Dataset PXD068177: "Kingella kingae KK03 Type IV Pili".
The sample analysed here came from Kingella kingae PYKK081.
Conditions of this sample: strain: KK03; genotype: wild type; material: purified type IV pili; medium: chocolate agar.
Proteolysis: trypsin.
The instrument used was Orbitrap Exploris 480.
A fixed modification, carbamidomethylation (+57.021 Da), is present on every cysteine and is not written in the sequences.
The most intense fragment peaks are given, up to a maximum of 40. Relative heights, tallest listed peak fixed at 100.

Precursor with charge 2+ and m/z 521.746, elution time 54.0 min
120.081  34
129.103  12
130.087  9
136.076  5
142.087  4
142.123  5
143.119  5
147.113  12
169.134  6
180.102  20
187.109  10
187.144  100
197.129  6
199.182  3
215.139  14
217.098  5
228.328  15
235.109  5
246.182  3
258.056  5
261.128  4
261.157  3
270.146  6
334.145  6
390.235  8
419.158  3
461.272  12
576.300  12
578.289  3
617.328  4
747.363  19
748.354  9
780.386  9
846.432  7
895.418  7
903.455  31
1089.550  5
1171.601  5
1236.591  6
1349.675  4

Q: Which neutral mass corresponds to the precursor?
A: Subtract 1.00728 from the m/z and multiply the result by 2: 1041.477 Da.

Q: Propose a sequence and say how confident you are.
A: FDYNQLDK
Assignment confidence: 99%
Other contenders: -

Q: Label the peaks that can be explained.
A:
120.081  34 [Imm-F]
129.103  12 [y1-H2O]
130.087  9 [y1-NH3]
136.076  5 [Imm-Y]
142.087  4 [?]
142.123  5 [?]
143.119  5 [?]
147.113  12 [y1]
169.134  6 [?]
180.102  20 [?]
187.109  10 [?]
187.144  100 [?]
197.129  6 [?]
199.182  3 [?]
215.139  14 [?]
217.098  5 [?]
228.328  15 [?]
235.109  5 [a2]
246.182  3 [?]
258.056  5 [?]
261.128  4 [?]
261.157  3 [?]
270.146  6 [?]
334.145  6 [?]
390.235  8 [?]
419.158  3 [?]
461.272  12 [?]
576.300  12 [?]
578.289  3 [?]
617.328  4 [y5]
747.363  19 [?]
748.354  9 [?]
780.386  9 [y6]
846.432  7 [?]
895.418  7 [y7]
903.455  31 [?]
1089.550  5 [?]
1171.601  5 [?]
1236.591  6 [?]
1349.675  4 [?]

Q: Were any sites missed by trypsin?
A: Count: 0.

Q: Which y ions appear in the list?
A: y1, y5, y6 and y7.

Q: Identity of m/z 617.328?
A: m/z 617.328 represents y5, namely the last 5 residues (NQLDK), charge 1+.

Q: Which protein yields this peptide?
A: Protoporphyrinogen oxidase (NCTC10529_01568, A0AAX2J637), residues 357 to 364.